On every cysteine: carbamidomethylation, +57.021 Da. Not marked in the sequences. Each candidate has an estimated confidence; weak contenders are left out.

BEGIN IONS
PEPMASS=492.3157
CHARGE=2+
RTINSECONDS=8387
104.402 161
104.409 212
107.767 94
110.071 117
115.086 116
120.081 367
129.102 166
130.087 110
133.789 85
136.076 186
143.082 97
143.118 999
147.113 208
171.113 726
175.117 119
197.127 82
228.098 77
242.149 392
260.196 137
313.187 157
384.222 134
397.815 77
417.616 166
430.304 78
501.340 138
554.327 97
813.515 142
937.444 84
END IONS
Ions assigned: [(147.11, "y1 +K"), (260.20, "y2 +L"), (430.30, "y4 +AV"), (501.34, "y5 +A"), (813.52, "y9"), (171.11, "b2 +AV"), (242.15, "b3 +A"), (313.19, "b4 +A"), (554.33, "b7 +GIA"), (129.10, "y1-H2O"), (130.09, "y1-NH3"), (143.12, "a2"), (115.09, "int(AA-CO)"), (143.08, "int(AA)")]
Peptide matches:
#1 AVAAGIAAVLK (prob. 99%)
Share of listed intensity explained: 64% | Bonds covered: 7 of 10 | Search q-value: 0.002 | Protein's organism: Bordetella bronchiseptica | Specificity: one end was not made by the enzyme | Residues the ladder does not order: A1-V2, G5-I6, A8-V9

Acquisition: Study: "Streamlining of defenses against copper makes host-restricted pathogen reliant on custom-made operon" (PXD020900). Sample organism: Bordetella bronchiseptica. Protease for the digest: trypsin. The instrument used was Q Exactive.